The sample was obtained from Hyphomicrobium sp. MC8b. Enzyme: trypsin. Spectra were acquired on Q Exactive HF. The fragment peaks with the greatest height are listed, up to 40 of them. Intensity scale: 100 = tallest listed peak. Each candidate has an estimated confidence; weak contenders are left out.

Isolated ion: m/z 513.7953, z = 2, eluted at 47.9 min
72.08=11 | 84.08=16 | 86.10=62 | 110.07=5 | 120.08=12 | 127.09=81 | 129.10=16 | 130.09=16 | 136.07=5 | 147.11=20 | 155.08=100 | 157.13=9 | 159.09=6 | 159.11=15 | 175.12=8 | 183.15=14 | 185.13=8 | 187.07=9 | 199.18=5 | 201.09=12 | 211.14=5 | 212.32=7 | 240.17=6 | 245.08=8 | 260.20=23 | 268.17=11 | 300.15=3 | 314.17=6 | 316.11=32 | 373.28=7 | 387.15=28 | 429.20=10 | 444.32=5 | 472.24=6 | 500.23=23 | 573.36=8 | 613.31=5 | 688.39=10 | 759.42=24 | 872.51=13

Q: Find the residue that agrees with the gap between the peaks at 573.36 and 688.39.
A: The gap comes to 115.03. The residue that fits is aspartate (D), residue mass 115.03.

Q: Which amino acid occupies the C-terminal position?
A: Lysine, i.e. K.

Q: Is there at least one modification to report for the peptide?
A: Nope.

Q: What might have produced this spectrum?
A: GPLADEAIIK (confidence 99%)

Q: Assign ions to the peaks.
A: Imm-K-NH3 = 84.08, Imm-L/I = 86.10, a2 = 127.09, y1-H2O = 129.10, y1-NH3 = 130.09, y1 = 147.11, b2 = 155.08, internal LA-CO = 157.13, internal PL-CO = 183.15, internal LA = 185.13, internal AD = 187.07, internal EA = 201.09, internal PL = 211.14, a3 = 240.17, internal DE = 245.08, y2 = 260.20, b3 = 268.17, internal LAD = 300.15, internal EAI = 314.17, internal ADE = 316.11, y3 = 373.28, internal ADEA = 387.15, internal LADE = 429.20, y4 = 444.32, y5 = 573.36, y6 = 688.39, y7 = 759.42, y8 = 872.51

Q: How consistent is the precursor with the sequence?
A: The m/z calculates to 513.7951, so the error is +0.3 ppm.

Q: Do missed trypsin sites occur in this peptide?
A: Count: 0.